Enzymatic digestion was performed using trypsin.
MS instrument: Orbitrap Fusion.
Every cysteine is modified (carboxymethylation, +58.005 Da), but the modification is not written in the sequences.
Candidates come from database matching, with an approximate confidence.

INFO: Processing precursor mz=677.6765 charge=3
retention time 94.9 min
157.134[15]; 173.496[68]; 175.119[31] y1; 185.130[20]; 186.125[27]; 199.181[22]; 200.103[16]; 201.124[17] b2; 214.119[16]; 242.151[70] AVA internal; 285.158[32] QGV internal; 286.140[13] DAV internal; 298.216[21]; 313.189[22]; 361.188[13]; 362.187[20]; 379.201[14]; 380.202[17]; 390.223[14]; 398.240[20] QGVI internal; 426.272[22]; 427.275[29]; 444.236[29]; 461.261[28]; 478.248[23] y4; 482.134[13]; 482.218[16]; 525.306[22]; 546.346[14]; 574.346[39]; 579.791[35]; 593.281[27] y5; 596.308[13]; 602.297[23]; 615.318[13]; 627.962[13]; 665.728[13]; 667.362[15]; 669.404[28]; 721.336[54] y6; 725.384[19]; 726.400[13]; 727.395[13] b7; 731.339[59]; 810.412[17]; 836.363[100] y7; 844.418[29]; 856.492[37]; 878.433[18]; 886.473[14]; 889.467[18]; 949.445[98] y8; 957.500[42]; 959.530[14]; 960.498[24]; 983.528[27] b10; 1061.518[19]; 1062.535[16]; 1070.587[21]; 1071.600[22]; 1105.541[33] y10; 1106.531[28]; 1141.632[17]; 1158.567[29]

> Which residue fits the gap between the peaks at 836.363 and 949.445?
The gap is 113.082, which matches leucine or isoleucine (L/I), residue mass 113.084.

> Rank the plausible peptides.
1. LSLQDAVAQGVIDQDMATR | almost certain

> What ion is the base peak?
The m/z 836.363 peak is y7, meaning the last 7 residues (DQDMATR), charge 1+.

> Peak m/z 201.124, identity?
The identity of the m/z 201.124 peak is b2: the first 2 residues (LS), charge 1+.

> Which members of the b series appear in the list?
b2, b7 and b10.

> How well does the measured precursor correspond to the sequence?
theoretical_mz=677.6774; error=-1.3 ppm.